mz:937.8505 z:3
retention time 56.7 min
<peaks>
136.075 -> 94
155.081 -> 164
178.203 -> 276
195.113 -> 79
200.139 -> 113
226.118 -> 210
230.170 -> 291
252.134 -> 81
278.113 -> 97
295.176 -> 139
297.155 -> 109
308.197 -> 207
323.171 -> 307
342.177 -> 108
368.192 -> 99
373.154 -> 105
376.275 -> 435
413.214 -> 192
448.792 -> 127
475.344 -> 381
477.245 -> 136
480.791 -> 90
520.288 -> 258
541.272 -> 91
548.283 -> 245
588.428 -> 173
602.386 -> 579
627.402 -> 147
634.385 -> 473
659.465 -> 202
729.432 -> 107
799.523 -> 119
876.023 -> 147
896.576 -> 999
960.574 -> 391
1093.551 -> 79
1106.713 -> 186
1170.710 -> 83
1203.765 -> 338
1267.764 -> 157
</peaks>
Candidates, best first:
1. GAAAAAAGQAGTVPPGAPGAPPLPGM[Oxidation]AIVK[TMT6plex] - 70%
2. GAAAAAAGQAGTVPPGAPGAPPLP[Oxidation]GMAIVK[TMT6plex] - 20%
The doubt is over which residue is modified.
From protein: Transcription intermediary factor 1-beta (Trim28, Q62318)
Protein positions: 525-554
Measured neutral mass: 2810.530 Da
Fragment annotation under the best match: 896.576 [y(7)-CH4SO] | 602.386 [y(10)-CH4SO(2+)] | 634.385 [y(10)(2+)] | 376.275 [y(1)] | 960.574 [y(7)] | 475.344 [y(2)] | 1203.765 [y(10)-CH4SO] | 323.171 [PPGA internal] | 230.170 [intact tag] | 226.118 [PGA internal] | 308.197 [PPL internal] | 659.465 [y(4)] | 413.214 [b(6)] | 1106.713 [y(9)-CH4SO] | 588.428 [y(3)] | 1267.764 [y(10)] | 477.245 [PPGAPG internal] | 448.792 [y(7)-CH4SO(2+)] | 799.523 [y(6)-CH4SO] | 297.155 [APGA internal] | 342.177 [b(5)] | 373.154 [PGM[Oxidation]A internal] | 541.272 [b(8)] | 480.791 [y(7)(2+)] | 1170.710 [y(9)] | 252.134 [PPG internal]

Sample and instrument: Sample source (organism): Mus musculus. Sample conditions: run type: fraction series; material: liver; genotype: Hlcs floxed; time: 24 h fasted; tmt mix: eGFP-injected control and iCre-injected Hlcs liver knockout; fraction: 14. Proteins were subjected to digestion with trypsin. Spectra from Orbitrap Fusion Lumos, fragmentation method HCD.